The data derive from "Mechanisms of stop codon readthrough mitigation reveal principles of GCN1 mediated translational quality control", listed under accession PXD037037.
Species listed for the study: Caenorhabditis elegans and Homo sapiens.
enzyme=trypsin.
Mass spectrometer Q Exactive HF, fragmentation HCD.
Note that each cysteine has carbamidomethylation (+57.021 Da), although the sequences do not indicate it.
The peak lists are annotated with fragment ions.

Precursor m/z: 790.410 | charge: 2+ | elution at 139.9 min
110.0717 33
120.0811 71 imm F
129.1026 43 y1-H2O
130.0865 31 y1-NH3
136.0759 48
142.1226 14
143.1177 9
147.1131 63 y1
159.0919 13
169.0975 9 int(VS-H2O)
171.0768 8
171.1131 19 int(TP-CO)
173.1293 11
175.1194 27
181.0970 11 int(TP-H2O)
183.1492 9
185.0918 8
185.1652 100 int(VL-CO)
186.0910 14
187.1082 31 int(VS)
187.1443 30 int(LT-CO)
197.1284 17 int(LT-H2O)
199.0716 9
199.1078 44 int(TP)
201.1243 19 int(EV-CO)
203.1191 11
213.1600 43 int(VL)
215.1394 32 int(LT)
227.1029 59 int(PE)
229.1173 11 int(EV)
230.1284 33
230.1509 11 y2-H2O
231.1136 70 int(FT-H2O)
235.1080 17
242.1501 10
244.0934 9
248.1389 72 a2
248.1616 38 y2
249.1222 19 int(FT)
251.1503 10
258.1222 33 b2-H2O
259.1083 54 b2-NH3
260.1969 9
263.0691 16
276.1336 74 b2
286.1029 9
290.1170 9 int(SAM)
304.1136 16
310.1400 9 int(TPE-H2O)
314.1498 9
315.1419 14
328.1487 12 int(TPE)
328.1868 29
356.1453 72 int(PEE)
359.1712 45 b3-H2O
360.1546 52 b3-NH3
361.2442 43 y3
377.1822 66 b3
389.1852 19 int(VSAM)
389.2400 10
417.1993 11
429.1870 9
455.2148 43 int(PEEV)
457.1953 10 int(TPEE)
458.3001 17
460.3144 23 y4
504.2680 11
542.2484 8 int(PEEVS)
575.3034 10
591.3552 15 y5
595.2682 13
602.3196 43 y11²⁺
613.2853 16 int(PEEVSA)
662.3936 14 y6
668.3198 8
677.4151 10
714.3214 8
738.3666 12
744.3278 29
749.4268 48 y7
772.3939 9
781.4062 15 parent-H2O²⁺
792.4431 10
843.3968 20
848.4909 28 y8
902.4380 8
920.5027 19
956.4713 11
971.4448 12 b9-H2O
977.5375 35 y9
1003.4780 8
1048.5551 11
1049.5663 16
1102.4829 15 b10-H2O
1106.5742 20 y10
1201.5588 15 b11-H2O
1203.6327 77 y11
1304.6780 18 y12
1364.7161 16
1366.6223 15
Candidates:
1) QFTPEEVSAMVLTK - very strong
PTMs: none | Molecular formula: C70H114N16O23S | Calculated mass: 1578.7963 Da | Matched intensity: 72% | Precursor neutral mass: 1578.805 Da | Residues whose order the peaks leave open: Q1-F2